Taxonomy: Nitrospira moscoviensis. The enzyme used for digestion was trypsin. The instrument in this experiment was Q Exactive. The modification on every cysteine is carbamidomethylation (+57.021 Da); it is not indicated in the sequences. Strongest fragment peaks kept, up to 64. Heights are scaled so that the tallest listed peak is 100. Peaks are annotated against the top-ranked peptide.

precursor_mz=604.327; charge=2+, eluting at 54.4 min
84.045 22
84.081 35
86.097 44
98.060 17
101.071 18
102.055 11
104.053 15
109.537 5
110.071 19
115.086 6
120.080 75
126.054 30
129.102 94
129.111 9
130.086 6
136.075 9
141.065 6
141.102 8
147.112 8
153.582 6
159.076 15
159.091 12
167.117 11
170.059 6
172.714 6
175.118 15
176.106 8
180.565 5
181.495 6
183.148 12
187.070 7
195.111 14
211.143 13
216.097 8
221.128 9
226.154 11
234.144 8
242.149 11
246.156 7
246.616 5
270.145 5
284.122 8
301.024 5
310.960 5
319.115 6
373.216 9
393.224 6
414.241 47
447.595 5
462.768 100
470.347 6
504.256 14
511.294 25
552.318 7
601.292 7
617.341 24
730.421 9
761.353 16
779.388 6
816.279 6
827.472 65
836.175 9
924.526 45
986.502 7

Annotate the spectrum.
175.118	y1
373.216	y3
504.256	y4
617.341	y5
730.421	y6
827.472	y7
414.241	y7^2+
924.526	y8
462.768	y8^2+
511.294	y9^2+
187.070	b2
284.122	b3
159.076	a2
167.117	int. PP-28
183.148	int. PL-28
195.111	int. PP
211.143	int. PL
552.318	int. PPLIM
86.097	Imm-L/I
104.053	Imm-M

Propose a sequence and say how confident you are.
DAPPPLIMPTR
Chance of being right: 99%

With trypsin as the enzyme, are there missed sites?
Count: 0.

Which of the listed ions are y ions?
y1, y3, y4, y5, y6, y7, y8 and y9.

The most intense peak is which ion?
m/z 462.768 is labelled y8^2+, which refers to the last 8 residues (PPLIMPTR), charge 2+.